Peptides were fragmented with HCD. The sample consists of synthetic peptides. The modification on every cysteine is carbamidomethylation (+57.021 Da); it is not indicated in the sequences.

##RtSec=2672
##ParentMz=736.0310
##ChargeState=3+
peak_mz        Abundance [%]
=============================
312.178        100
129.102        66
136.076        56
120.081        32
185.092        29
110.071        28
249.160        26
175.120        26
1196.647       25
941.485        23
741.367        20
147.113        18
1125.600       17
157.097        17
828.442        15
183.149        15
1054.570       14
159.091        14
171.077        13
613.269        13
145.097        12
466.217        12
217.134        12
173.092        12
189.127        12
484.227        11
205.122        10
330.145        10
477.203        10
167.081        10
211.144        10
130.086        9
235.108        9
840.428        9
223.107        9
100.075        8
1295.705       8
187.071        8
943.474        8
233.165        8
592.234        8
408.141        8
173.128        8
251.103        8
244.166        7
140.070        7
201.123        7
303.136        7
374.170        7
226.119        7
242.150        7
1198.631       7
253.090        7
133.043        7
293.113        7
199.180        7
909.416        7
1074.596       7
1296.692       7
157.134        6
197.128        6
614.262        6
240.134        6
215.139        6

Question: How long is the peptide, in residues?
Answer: 20 residues in total.

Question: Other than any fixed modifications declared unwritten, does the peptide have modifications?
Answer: No modifications to list.

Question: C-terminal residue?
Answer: The residue is arginine (R).

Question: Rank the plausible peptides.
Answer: ATPSYEDFVAALTVKEGDHR - almost certain

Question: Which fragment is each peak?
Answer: 110.071 imm(H) | 120.081 imm(F) | 136.076 imm(Y) | 145.097 a2 | 157.097 PS-CO internal | 167.081 PS-H2O internal | 173.092 b2 | 173.128 TV-CO internal | 175.120 y1 | 185.092 PS internal | 187.071 EG internal | 197.128 LT-H2O internal | 201.123 TV internal | 215.139 LT internal | 223.107 SY-CO internal | 242.150 a3 | 251.103 SY internal | 293.113 YE internal | 312.178 y2 | 408.141 YED internal | 466.217 y4-H2O | 484.227 y4 | 613.269 y5 | 741.367 y6 | 840.428 y7 | 941.485 y8 | 1054.570 y9 | 1125.600 y10 | 1196.647 y11 | 1295.705 y12

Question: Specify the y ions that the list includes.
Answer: y1, y2, y4, y5, y6, y7, y8, y9, y10, y11 and y12.